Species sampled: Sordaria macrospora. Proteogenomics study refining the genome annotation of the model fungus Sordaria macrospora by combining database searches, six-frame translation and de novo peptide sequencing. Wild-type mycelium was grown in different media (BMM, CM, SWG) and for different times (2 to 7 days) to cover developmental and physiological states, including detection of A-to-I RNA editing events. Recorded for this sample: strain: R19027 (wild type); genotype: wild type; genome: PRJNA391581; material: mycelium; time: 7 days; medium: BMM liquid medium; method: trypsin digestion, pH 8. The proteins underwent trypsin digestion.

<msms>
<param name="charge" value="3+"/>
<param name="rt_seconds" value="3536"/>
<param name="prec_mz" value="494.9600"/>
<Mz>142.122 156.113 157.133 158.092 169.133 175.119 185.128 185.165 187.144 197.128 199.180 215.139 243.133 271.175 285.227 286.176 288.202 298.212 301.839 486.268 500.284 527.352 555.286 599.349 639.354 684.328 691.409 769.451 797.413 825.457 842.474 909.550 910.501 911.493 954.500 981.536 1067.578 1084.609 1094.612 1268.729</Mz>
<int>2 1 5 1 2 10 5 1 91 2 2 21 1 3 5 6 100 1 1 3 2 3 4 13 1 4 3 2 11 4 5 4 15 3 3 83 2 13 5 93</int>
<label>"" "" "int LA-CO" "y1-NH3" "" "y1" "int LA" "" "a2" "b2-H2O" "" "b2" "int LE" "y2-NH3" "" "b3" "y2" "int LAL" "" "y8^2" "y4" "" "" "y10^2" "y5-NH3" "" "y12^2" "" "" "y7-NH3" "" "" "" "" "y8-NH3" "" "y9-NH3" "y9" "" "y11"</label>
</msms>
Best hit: TLALLESVRPDIR
ID confidence: 0.99
Next best: none
Elemental formula: C65H115N19O20
Error: +1.1 ppm
Explained intensity: 72%
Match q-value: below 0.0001
Neutral mass: 1481.858 Da